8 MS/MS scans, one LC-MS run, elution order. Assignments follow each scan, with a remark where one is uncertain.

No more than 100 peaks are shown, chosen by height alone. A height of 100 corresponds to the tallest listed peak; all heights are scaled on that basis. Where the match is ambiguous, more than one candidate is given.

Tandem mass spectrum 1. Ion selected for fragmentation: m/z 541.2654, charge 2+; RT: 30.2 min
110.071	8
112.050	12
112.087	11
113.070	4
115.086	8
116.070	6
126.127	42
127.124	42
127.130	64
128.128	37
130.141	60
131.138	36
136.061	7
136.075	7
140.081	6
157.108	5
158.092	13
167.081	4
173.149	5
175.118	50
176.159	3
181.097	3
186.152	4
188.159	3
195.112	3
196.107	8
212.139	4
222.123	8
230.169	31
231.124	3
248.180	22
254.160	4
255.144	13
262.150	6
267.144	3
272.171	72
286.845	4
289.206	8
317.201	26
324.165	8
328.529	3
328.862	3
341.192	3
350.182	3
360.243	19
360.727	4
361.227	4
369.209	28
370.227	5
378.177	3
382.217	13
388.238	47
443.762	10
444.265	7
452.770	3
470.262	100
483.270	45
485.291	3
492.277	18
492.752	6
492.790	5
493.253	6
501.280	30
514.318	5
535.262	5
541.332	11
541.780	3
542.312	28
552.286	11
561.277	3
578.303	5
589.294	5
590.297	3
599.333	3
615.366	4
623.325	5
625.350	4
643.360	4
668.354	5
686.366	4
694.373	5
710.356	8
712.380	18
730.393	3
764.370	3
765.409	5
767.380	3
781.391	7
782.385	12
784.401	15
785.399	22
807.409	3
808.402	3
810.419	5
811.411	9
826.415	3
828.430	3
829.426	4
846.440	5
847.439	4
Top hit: [+229.1629]-SAPGTS[+79.9663]PR (0.99)
Modifications: a TMT 6/10/11-plex tag on the N-terminus and phosphorylation on S6
Species: Homo sapiens
Measured neutral mass: 1080.516 Da
Annotation:
  112.087 imm(R-17)
  126.127 reporter ion
  127.124 reporter ion
  127.130 reporter ion
  128.128 reporter ion
  130.141 reporter ion
  131.138 reporter ion
  157.108 y1-18
  158.092 y1-17
  175.118 y1
  230.169 whole tag
  254.160 y2-18
  255.144 y2-17
  272.171 y2
  289.206 a1
  317.201 b1
  341.192 y3-98
  360.243 a2
  370.227 b2-18
  388.238 b2
  485.291 b3
  492.277 p-98(2+)
  615.366 a5
  625.350 b5-18
  643.360 b5
  712.380 b6-98

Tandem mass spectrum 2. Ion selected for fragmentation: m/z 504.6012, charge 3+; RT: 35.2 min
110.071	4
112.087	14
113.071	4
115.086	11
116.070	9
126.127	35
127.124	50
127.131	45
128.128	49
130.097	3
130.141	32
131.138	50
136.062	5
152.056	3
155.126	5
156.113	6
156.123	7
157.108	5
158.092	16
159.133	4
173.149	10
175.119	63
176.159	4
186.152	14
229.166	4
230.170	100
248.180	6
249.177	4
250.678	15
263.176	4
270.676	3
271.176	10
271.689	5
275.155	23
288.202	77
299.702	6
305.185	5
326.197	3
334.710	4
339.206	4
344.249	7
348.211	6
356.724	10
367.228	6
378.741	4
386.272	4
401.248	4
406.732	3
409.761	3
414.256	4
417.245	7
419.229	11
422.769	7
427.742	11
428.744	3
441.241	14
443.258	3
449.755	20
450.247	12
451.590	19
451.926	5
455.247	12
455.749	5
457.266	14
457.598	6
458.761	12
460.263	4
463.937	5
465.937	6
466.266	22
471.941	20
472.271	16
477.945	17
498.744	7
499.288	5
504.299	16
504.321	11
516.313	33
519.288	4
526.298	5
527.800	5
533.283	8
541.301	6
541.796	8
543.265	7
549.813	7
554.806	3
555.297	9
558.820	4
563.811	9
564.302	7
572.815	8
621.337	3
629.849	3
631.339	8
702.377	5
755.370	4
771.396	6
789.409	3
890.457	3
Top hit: [+229.1629]-RRT[+79.9663]SADVEIR (0.85); or [+229.1629]-RRTS[+79.9663]ADVEIR (0.10)
These differ only in where the modification sits.
Modifications: a TMT 6/10/11-plex tag on the N-terminus and phosphorylation on T3
Species: Homo sapiens
Measured neutral mass: 1510.782 Da
Annotation for the leading candidate:
  112.087 imm(R-17)
  126.127 reporter ion
  127.124 reporter ion
  127.131 reporter ion
  128.128 reporter ion
  130.141 reporter ion
  131.138 reporter ion
  157.108 y1-18
  158.092 y1-17
  175.119 y1
  230.170 whole tag
  263.176 b2-17(2+)
  271.176 y2-17
  271.689 b2(2+)
  288.202 y2
  356.724 b4-98(2+)
  386.272 b1
  417.245 y3
  449.755 b6-98(2+)
  471.941 p-98(3+)
  498.744 b6(2+)
  499.288 y4-17
  516.313 y4
  563.811 b8-98(2+)
  631.339 y5
  702.377 y6
  771.396 y7-18
  789.409 y7

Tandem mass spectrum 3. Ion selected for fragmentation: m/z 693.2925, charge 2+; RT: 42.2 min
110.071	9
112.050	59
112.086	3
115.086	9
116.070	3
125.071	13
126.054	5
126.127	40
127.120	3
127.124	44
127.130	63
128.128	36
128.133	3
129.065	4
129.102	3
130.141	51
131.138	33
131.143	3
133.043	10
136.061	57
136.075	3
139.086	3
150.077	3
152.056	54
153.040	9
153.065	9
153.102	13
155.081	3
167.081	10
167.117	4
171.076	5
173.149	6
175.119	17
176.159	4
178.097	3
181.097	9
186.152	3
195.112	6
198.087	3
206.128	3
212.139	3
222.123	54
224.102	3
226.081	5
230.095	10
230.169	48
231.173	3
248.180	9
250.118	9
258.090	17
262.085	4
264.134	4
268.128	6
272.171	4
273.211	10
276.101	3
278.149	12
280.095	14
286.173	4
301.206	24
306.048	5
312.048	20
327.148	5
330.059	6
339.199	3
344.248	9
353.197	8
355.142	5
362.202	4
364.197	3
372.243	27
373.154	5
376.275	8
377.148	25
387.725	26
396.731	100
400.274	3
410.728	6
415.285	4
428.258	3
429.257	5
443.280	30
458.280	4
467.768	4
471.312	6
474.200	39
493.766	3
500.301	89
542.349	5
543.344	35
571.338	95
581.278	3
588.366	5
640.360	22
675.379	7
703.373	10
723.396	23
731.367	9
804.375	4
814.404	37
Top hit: [+229.1629]-AAAGAC[+57.0215]T[+79.9663]PPC[+57.0215]T (0.99)
Modifications: a TMT 6/10/11-plex tag on the N-terminus, carbamidomethylation on C6, phosphorylation on T7 and carbamidomethylation on C10
Species: Homo sapiens
Measured neutral mass: 1384.570 Da
Annotation:
  126.127 reporter ion
  127.120 reporter ion
  127.124 reporter ion
  127.130 reporter ion
  128.128 reporter ion
  128.133 reporter ion
  130.141 reporter ion
  131.138 reporter ion
  131.143 reporter ion
  133.043 imm(C(cam))
  230.169 whole tag
  231.173 whole tag+i
  262.085 y2-18
  273.211 a1
  280.095 y2
  301.206 b1
  344.248 a2
  355.142 int. PPC[+57.0215]
  372.243 b2
  377.148 y3
  415.285 a3
  443.280 b3
  474.200 y4
  500.301 b4
  543.344 a5
  571.338 b5
  703.373 a6
  731.367 b6
  814.404 b7-98

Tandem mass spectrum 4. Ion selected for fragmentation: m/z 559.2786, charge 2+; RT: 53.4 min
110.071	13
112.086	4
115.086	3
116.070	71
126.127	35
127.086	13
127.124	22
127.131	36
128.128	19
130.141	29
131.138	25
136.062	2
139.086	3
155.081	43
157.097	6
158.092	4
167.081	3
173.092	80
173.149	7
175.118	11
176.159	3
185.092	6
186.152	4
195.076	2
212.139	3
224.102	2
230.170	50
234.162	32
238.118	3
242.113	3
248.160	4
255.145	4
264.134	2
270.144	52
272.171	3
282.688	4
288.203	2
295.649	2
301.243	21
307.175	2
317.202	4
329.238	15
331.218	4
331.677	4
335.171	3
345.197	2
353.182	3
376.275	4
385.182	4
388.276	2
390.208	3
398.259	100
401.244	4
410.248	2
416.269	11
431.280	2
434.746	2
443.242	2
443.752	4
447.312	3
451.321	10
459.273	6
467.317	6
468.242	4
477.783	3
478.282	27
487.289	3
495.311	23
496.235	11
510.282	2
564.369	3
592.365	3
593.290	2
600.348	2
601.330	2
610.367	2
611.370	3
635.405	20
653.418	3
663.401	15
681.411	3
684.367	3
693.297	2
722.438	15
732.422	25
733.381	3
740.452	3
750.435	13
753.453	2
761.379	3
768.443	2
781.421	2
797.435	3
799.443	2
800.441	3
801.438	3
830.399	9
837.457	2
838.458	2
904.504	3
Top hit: [+229.1629]-VS[+79.9663]PPASPGP (0.99)
Modifications: a TMT 6/10/11-plex tag on the N-terminus and phosphorylation on S2
Species: Homo sapiens
Measured neutral mass: 1116.543 Da
Annotation:
  116.070 y1
  126.127 reporter ion
  127.124 reporter ion
  127.131 reporter ion
  128.128 reporter ion
  130.141 reporter ion
  131.138 reporter ion
  155.081 y2-18
  157.097 int. SP-28
  167.081 int. SP-18
  173.092 y2
  185.092 int. SP
  224.102 int. SPG-18
  230.170 whole tag
  242.113 int. SPG
  270.144 y3
  301.243 a1
  329.238 b1
  353.182 int. PPAS
  398.259 b2-98
  468.242 a2
  495.311 b3-98
  496.235 b2
  592.365 b4-98
  593.290 b3
  663.401 b5-98
  733.381 a5
  750.435 b6-98
  761.379 b5
  830.399 b6-18
  904.504 b8-98

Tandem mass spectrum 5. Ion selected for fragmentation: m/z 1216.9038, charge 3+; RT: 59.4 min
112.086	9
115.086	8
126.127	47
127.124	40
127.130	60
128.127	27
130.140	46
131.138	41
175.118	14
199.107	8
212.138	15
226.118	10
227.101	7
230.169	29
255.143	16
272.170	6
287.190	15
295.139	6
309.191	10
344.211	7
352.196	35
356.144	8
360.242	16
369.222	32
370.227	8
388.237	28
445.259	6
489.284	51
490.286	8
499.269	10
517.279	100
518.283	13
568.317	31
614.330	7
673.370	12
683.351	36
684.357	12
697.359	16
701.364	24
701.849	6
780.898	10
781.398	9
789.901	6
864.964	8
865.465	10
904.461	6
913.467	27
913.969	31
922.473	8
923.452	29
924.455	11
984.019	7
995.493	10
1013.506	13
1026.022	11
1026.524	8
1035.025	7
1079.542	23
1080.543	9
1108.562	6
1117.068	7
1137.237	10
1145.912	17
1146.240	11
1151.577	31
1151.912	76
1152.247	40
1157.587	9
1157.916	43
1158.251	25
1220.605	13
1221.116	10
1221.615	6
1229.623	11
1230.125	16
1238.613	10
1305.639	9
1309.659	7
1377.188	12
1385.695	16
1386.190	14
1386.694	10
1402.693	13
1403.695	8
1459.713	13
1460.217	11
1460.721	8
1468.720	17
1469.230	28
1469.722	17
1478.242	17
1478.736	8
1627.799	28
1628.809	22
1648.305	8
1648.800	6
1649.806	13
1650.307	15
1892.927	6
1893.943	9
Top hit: [+229.1629]-GTEPSPGGTPQPS[+79.9663]RPVS[+79.9663]PAGPPEGVPEEAQPPR (0.55); or [+229.1629]-GTEPSPGGT[+79.9663]PQPSRPVS[+79.9663]PAGPPEGVPEEAQPPR (0.35); or [+229.1629]-GTEPS[+79.9663]PGGTPQPSRPVS[+79.9663]PAGPPEGVPEEAQPPR (0.05)
These differ only in where the modification sits.
Species: Homo sapiens
Measured neutral mass: 3647.690 Da
Annotation for the leading candidate:
  112.086 imm(R-17)
  126.127 reporter ion
  127.124 reporter ion
  127.130 reporter ion
  128.127 reporter ion
  130.140 reporter ion
  131.138 reporter ion
  175.118 y1
  199.107 int. TP
  226.118 int. PQ
  227.101 int. EP
  230.169 whole tag
  255.143 y2-17
  272.170 y2
  287.190 b1
  352.196 y3-17
  356.144 int. PEE
  360.242 a2
  369.222 y3
  370.227 y3+i
  388.237 b2
  489.284 a3
  490.286 a3+i
  499.269 b3-18
  517.279 b3
  518.283 b3+i
  568.317 y5
  614.330 b4
  673.370 a5
  683.351 b5-18
  684.357 b5-18+i
  697.359 y6
  701.364 b5
  701.849 y13(2+)
  780.898 b14-98(2+)
  781.398 b14-98(2+)+i
  923.452 y8
  924.455 y8+i
  995.493 b9-18
  1013.506 b9
  1079.542 y10
  1080.543 y10+i
  1220.605 b11-18
  1221.615 b11-18+i
  1238.613 b11
  1305.639 y12
  1402.693 y13
  1403.695 y13+i
  1459.713 y14
  1460.721 y14+i
  1627.799 y16
  1628.809 y16+i
  1892.927 y19-98
  1893.943 y19-98+i

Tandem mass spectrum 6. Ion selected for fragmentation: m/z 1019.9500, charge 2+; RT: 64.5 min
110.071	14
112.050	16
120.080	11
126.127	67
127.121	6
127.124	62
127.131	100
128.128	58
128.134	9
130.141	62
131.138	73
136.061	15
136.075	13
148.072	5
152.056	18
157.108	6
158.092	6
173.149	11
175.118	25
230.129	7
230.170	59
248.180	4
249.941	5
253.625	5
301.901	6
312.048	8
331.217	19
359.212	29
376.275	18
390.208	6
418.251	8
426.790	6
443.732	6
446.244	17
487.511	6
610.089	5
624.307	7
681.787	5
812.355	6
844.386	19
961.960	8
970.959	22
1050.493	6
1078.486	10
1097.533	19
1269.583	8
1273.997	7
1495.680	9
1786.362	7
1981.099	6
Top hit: [+229.1629]-ESPEGDSFVAS[+79.9663]AYASGR (0.90); or [+229.1629]-ESPEGDS[+79.9663]FVASAYASGR (0.05)
These differ only in where the modification sits.
Modifications: a TMT 6/10/11-plex tag on the N-terminus and phosphorylation on S11
Species: Homo sapiens
Measured neutral mass: 2037.885 Da
Annotation for the leading candidate:
  120.080 imm(F)
  126.127 reporter ion
  127.121 reporter ion
  127.124 reporter ion
  127.131 reporter ion
  128.128 reporter ion
  128.134 reporter ion
  130.141 reporter ion
  131.138 reporter ion
  136.075 imm(Y)
  157.108 y1-18
  158.092 y1-17
  175.118 y1
  230.170 whole tag
  331.217 a1
  359.212 b1
  390.208 y4
  418.251 a2
  446.244 b2
  624.307 y6
  844.386 b6
  970.959 p-98(2+)
  1050.493 a8
  1078.486 b8
  1097.533 y11-98
  1269.583 y13-98
  1495.680 y15-98

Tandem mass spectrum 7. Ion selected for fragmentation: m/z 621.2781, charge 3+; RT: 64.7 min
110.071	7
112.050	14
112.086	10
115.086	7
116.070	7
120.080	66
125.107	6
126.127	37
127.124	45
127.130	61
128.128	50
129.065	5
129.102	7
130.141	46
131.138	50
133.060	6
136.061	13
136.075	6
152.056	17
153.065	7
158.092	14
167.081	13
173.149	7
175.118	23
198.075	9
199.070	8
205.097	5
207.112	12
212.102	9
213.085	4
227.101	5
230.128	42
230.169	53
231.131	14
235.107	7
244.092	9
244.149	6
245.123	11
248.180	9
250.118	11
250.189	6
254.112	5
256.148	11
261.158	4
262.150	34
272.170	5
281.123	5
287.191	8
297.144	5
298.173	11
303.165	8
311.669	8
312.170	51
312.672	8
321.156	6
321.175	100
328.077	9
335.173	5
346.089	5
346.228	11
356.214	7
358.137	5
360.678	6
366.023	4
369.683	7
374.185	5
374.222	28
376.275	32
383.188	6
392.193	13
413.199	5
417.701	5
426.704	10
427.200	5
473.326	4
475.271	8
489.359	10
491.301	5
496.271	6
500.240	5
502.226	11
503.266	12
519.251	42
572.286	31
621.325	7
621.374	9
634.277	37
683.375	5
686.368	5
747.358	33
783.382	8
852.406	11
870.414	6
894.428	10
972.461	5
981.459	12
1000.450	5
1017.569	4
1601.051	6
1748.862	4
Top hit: [+229.1629]-GSES[+79.9663]PNSFLDQESR (0.99)
Modifications: a TMT 6/10/11-plex tag on the N-terminus and phosphorylation on S4
Measured neutral mass: 1860.812 Da
Annotation:
  112.086 imm(R-17)
  120.080 imm(F)
  126.127 reporter ion
  127.124 reporter ion
  127.130 reporter ion
  128.128 reporter ion
  130.141 reporter ion
  131.138 reporter ion
  158.092 y1-17
  175.118 y1
  230.169 whole tag
  245.123 y2-17
  262.150 y2
  287.191 b1
  346.228 a2
  356.214 b2-18
  374.185 y6(2+)
  374.222 b2
  475.271 a3
  502.226 y4-17
  503.266 b3
  519.251 y4
  572.286 b4-98
  634.277 y5
  747.358 y6
  783.382 b6-98
  870.414 b7-98
  894.428 y7
  981.459 y8

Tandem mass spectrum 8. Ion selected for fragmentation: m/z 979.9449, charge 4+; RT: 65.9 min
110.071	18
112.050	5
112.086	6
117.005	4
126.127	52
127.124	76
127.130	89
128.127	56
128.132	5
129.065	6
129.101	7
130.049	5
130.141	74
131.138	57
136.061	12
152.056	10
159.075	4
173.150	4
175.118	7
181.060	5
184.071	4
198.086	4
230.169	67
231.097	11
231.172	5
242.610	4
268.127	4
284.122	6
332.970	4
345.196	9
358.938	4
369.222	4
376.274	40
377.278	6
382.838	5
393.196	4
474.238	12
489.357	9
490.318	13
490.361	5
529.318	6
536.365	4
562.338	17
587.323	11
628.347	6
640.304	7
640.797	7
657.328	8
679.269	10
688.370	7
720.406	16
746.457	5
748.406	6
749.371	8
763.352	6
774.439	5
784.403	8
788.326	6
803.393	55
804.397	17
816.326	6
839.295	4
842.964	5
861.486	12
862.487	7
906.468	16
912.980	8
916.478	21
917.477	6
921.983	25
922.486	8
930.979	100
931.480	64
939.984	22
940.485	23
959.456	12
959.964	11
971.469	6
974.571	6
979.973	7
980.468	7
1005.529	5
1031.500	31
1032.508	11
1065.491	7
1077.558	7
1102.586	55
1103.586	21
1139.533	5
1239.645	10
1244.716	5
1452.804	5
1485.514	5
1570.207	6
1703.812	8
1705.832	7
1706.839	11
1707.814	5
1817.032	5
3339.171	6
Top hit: [+229.1629]-DELTDLDQSNVTEET[+79.9663]PEGEEHHPVADTENK[+229.1629] (0.85); or [+229.1629]-DELTDLDQS[+79.9663]NVTEETPEGEEHHPVADTENK[+229.1629] (0.10); or [+229.1629]-DELTDLDQSNVT[+79.9663]EETPEGEEHHPVADTENK[+229.1629] (0.05)
These differ only in where the modification sits.
Modifications: a TMT 6/10/11-plex tag on the N-terminus, phosphorylation on T15 and a TMT 6/10/11-plex tag on K30
Species: Homo sapiens
Measured neutral mass: 3915.750 Da
Annotation for the leading candidate:
  110.071 imm(H)
  126.127 reporter ion
  127.124 reporter ion
  127.130 reporter ion
  128.127 reporter ion
  128.132 reporter ion
  130.141 reporter ion
  131.138 reporter ion
  230.169 whole tag
  231.172 whole tag+i
  284.122 int. PEG
  345.196 b1
  376.274 y1
  377.278 y1+i
  474.238 b2
  490.318 y2
  587.323 b3
  679.269 int. PEGEEH
  688.370 b4
  720.406 y4
  803.393 b5
  804.397 b5+i
  906.468 y6
  916.478 b6
  917.477 b6+i
  959.456 y15(2+)
  959.964 y15(2+)+i
  1005.529 y7
  1031.500 b7
  1032.508 b7+i
  1065.491 y17-98(2+)
  1102.586 y8
  1103.586 y8+i
  1239.645 y9

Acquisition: Material from Homo sapiens was analysed. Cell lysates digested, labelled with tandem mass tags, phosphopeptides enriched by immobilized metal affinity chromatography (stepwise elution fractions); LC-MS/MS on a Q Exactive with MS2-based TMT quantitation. The proteins were cleaved with trypsin. Run on Q Exactive.